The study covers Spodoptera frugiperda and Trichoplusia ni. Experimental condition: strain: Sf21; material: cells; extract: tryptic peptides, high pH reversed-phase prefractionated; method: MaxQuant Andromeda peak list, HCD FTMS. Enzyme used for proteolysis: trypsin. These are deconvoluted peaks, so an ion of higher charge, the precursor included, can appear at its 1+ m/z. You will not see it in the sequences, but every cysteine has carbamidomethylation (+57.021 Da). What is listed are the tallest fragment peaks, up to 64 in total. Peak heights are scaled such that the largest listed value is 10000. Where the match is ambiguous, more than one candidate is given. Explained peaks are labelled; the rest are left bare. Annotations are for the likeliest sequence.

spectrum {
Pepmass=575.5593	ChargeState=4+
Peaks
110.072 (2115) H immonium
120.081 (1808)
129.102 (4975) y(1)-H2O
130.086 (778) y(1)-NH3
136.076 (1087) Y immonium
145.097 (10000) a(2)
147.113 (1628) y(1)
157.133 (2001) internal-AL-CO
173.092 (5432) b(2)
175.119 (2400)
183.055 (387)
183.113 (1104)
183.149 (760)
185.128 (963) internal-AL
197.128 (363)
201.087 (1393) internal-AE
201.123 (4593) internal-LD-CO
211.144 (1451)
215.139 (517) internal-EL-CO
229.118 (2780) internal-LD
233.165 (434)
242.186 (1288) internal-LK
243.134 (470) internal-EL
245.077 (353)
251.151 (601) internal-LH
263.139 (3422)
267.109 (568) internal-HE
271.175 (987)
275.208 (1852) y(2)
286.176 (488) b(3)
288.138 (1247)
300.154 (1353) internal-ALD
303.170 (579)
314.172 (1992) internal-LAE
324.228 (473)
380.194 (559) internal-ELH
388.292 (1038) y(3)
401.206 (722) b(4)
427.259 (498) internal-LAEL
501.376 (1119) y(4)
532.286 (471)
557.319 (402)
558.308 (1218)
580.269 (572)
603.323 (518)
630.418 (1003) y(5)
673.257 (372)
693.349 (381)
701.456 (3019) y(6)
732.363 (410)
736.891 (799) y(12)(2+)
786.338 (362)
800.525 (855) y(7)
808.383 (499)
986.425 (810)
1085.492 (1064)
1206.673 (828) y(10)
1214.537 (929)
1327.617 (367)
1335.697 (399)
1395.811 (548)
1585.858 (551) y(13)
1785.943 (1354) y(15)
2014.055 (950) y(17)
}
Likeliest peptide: TALDLAELHEYNEVAEILKK (prob. 0.99)
Modifications: none | Explained intensity: 71% | Cleavages seen: 14 of 19 | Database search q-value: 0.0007 | Residues the ladder does not order: T1-A2, A6-E7, H9-E10, Y11-E13